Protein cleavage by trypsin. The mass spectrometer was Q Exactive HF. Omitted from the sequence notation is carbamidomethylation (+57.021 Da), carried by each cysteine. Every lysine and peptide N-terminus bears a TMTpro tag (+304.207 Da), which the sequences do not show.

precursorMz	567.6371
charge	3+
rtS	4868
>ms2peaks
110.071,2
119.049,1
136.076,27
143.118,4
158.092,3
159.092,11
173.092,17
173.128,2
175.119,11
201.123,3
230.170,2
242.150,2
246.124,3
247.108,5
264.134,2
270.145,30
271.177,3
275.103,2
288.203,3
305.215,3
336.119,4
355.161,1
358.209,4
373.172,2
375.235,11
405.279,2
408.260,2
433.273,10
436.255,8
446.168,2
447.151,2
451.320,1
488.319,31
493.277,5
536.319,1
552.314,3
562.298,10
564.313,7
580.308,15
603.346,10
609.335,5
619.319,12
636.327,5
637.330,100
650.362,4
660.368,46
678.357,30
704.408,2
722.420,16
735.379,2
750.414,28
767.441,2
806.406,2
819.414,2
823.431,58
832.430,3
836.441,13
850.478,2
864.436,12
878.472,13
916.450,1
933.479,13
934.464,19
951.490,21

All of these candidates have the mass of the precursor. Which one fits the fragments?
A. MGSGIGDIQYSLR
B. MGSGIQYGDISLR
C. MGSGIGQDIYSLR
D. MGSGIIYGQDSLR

B. The counts of b and y ions that match are 9 for A, 14 for B, 9 for C and 9 for D.

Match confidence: 99%
Peak labels:
136.08 → immonium Y
158.09 → y(1)-NH3
173.13 → int. IS-CO
175.12 → y(1)
201.12 → int. IS
242.15 → int. IQ
271.18 → y(2)-NH3
288.20 → y(2)
305.22 → whole tag
336.12 → int. YGD
358.21 → y(3)-NH3
373.17 → int. GDIS
375.24 → y(3)
408.26 → a(1)
436.26 → b(1)
488.32 → y(4)
493.28 → b(2)
552.31 → a(3)
562.30 → b(3)-H2O
580.31 → b(3)
603.35 → y(5)
609.34 → a(4)
619.32 → b(4)-H2O
637.33 → b(4)
660.37 → y(6)
722.42 → a(5)
750.41 → b(5)
806.41 → y(7)-NH3
823.43 → y(7)
850.48 → a(6)
878.47 → b(6)
933.48 → y(8)-H2O
934.46 → y(8)-NH3
951.49 → y(8)